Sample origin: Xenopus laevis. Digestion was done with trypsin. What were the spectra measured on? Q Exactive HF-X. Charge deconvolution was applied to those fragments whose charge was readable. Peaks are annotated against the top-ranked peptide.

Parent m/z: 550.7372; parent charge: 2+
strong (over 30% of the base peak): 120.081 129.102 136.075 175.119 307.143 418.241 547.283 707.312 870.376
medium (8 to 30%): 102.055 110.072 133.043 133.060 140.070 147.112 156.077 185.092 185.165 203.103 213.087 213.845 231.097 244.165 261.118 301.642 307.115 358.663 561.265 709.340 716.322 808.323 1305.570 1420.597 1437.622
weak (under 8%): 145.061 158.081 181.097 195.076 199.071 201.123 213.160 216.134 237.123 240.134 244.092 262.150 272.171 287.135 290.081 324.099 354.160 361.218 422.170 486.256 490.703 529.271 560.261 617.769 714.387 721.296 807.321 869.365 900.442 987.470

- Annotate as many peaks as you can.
  175.12 [y1+ +R] | 361.22 [y3+ +SV] | 418.24 [y4+ +G] | 547.28 [y5+ +E] | 707.31 [y6+ +C(cam)] | 354.16 [y6++] | 870.38 [y7+ +Y] | 231.10 [b2+ +ET] | 529.27 [y5-H2O+] | 213.09 [b2-H2O+] | 102.06 [a1+] | 203.10 [a2+] | 145.06 [int(GS)] | 290.08 [int(C(cam)E)] | 324.10 [int(YC(cam))] | 133.04 [immonium C(cam)] | 136.08 [immonium Y]

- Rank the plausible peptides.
  ETYC(cam)EGSVR - 99%

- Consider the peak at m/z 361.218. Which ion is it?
  m/z 361.218: y3+, the last 3 residues (SVR), charge 1+.

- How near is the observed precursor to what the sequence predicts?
  theoretical_mz=550.7375; error=-0.5 ppm.